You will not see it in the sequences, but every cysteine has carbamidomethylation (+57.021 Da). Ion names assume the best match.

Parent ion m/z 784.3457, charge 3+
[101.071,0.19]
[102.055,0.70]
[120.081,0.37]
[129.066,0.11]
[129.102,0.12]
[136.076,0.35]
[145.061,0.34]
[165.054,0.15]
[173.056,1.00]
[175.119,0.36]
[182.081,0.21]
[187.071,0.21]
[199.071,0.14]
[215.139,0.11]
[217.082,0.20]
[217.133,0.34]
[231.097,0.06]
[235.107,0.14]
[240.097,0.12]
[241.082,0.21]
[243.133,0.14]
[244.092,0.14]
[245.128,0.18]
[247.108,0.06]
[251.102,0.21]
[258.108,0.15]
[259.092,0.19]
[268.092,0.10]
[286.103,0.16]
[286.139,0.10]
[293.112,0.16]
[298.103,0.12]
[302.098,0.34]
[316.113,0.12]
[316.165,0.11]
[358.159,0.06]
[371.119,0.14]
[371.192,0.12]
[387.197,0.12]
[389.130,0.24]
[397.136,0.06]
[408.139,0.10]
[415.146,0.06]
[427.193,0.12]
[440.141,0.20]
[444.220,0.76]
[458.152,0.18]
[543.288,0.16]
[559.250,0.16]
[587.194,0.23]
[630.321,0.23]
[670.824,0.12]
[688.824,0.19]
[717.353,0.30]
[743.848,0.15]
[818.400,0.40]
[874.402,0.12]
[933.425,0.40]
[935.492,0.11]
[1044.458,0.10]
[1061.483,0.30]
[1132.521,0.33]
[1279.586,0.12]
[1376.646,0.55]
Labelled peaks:
- y1, 175.12
- y3, 387.20
- y4, 444.22
- y5, 543.29
- y6, 630.32
- y7, 717.35
- y8, 818.40
- y9, 933.43
- y10, 1061.48
- y11, 1132.52
- y12, 1279.59
- y13, 1376.65
- y13(2+), 688.82
- b1, 173.06
- b2, 302.10
- b3, 389.13
- y4-NH3, 427.19
- y10-NH3, 1044.46
- y14-H2O(2+), 743.85
- b3-H2O, 371.12
- b4-H2O, 458.15
- b5-H2O, 587.19
- a1, 145.06
- internal ES-H2O, 199.07
- internal EL-CO, 215.14
- internal ES, 217.08
- internal PF-CO, 217.13
- internal EQ-H2O, 240.10
- internal EL, 243.13
- internal QD, 244.09
- internal PF, 245.13
- internal EQ, 258.11
- internal PFA, 316.17
- internal LEQ, 371.19
- internal PFAQD, 559.25
- immonium Q, 101.07
- immonium E, 102.06
- immonium F, 120.08
Top candidate: [+43.0058]-EESSELEQPFAQDTSSVGPDR (high)
Mods: carbamylation on the N-terminus
Chemical formula: C96H147N27O42
Calculated monoisotopic mass: 2350.0197 Da
Precursor mass error: -1.9 ppm
Explained intensity: 74%
Neutral mass: 2350.015 Da
Residues whose order the peaks leave open: S4-Q8, P19-D20

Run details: In terms of species, the sample is from Homo sapiens. Conditions of this sample: material: T lymphocyte nuclei; extract: TiO2 phosphopeptide enrichment; silac mix: resting vs IL-2 stimulated 5 min. The digestion used trypsin. The fragments were produced by HCD.